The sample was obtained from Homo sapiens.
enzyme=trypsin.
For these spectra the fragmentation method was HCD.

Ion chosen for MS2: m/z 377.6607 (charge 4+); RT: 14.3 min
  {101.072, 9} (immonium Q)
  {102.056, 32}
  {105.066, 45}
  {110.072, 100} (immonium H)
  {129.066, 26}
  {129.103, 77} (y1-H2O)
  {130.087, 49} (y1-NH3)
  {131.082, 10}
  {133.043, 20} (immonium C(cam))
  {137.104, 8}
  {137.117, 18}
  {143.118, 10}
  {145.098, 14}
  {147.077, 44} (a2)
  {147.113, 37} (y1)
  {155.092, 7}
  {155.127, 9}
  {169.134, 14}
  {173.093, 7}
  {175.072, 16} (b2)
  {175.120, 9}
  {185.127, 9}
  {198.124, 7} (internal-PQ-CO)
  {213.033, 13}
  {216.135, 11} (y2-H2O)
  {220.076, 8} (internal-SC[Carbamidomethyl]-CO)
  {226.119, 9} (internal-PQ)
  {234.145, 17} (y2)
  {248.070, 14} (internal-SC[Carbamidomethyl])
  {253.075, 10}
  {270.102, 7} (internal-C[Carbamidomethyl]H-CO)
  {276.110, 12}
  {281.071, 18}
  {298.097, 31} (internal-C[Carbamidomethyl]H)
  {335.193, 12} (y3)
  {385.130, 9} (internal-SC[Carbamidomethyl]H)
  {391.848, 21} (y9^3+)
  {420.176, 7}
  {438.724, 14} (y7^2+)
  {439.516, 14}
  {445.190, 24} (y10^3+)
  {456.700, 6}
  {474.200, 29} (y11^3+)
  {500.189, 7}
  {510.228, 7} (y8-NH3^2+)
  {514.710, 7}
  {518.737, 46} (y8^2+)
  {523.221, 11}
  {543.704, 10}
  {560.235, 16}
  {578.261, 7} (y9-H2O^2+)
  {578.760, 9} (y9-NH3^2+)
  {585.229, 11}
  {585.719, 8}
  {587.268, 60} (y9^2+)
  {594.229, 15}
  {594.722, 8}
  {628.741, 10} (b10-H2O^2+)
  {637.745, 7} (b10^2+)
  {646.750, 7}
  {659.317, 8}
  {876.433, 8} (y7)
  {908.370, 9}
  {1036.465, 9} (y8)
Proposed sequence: SSC[Carbamidomethyl]HC[Carbamidomethyl]C[Carbamidomethyl]RPQTSK [firm]
Chemical formula: C56H94N22O21S3
Monoisotopic mass: 1506.6126 Da
Precursor error: +0.7 ppm
Cleavages seen: 8 of 11
Source protein: Norrin (NDP, Q00604)
Residues: 91-102
Observed mass: 1506.614 Da
Order not shown by the fragments: C6-Q9